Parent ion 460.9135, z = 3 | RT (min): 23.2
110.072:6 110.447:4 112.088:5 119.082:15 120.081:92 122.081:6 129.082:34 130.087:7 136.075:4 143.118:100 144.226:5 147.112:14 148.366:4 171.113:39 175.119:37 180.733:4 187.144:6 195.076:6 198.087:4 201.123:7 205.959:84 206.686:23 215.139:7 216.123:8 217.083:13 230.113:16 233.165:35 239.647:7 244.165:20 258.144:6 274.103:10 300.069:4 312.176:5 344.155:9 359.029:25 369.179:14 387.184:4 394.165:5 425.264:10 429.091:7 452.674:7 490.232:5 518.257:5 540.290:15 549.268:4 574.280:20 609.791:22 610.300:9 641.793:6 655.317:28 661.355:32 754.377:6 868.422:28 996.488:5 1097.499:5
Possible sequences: {"AVITQNVDDLHR": "confident"}
Modifications: none | Share of listed intensity explained: 35% | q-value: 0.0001 | Source protein: NAD-dependent protein deacylase (cobB, Q8U1Q1) | Location: 94-105 | Precursor neutral mass: 1379.719 Da | Residues whose order the peaks leave open: A1-V2
Peak labels:
- 110.072: imm. H
- 112.088: imm. R-NH3
- 143.118: a(2)
- 171.113: b(2)
- 175.119: y(1)
- 312.176: y(2)
- 344.155: TQN internal
- 369.179: y(6)-NH3++
- 425.264: y(3)
- 490.232: y(8)-NH3++
- 540.290: y(4)
- 549.268: y(9)++
- 655.317: y(5)
- 754.377: y(6)
- 868.422: y(7)
- 996.488: y(8)

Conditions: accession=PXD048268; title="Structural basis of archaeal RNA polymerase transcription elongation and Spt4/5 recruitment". Sample from Pyrococcus furiosus. Experimental condition: material: His-tag affinity eluate from cell lysate; genotype: His-tagged rpoD (RNA polymerase subunit D); treatment: pulldown bait: His-tagged RNA polymerase; time: 12 hours growth; medium: half-strength SME with yeast extract, peptone, pyruvate; setting: 95 °C, anaerobic. The digest was prepared with trypsin. Instrument used: Q Exactive HF.